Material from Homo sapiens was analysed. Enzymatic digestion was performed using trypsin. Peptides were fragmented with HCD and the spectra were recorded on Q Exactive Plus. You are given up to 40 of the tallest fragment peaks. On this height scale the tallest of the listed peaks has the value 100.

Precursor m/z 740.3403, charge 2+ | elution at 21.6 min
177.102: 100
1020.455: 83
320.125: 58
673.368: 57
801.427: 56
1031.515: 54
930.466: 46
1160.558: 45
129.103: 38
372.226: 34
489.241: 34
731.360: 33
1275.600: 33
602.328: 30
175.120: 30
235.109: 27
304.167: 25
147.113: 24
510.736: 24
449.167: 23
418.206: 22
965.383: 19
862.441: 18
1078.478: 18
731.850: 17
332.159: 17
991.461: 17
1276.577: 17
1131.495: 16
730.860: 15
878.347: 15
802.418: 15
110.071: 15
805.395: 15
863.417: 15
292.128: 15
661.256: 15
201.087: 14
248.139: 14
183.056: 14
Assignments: y1 (175.12), a1 (177.10), a2 (292.13), y2 (304.17), b2 (320.13), y3 (418.21), b3 (449.17), y4 (489.24), y5 (602.33), b5-H2O (661.26), y6 (673.37), y7 (801.43), b7 (878.35), y8 (930.47), y9 (1031.52), y10 (1160.56), y11 (1275.60)
Sequences that fit: {"[+57.0215]-FDETEQALANER": "80%", "FD[+57.0215]ETEQALANER": "5%"}
The peaks do not settle the modification site.
Protein: Probable ATP-dependent RNA helicase DDX46 (DDX46, Q7L014)
Residues: 780-791